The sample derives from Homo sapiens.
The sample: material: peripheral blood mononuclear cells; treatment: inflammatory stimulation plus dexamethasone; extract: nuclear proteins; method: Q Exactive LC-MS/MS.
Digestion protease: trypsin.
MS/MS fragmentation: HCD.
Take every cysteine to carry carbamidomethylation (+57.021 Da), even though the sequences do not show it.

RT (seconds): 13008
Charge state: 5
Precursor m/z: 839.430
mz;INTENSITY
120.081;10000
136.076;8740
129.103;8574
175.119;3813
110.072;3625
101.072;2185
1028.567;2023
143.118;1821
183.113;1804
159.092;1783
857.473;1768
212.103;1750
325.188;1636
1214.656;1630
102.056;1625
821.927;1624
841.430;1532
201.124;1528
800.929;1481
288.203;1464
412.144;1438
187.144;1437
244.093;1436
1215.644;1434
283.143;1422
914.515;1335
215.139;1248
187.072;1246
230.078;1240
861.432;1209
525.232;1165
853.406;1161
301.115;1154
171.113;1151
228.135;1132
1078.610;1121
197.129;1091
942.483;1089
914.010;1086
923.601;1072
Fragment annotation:
101.072 imm. Q
102.056 a1
110.072 imm. H
120.081 imm. F
136.076 imm. Y
143.118 int GL-CO
171.113 int GL
175.119 y1
183.113 int VT-H2O
187.072 b2
187.144 int TI-CO
197.129 int TI-H2O
201.124 int VT
215.139 int TI
228.135 int NL
230.078 int DN
244.093 int DQ
301.115 int GDQ
412.144 b4-H2O
525.232 b5-H2O
800.929 y14²⁺
853.406 b9-H2O
857.473 y15²⁺
914.010 y16²⁺
914.515 y16²⁺ iso1
1028.567 y18²⁺
1214.656 y22²⁺
Best candidate: EGDQIVGATIYFDNLQSGEVTQLLNTMGHHTVGLKLHR via the M+1 peak [0.40] or EGDQIVGATIYFDN(+0.98)LQSGEVTQLLNTMGHHTVGLKLHR [0.15] or EGDQIVGATIYFDNLQ(+0.98)SGEVTQLLNTMGHHTVGLKLHR [0.05]
Neutral mass: 4192.114 Da (M+1 peak)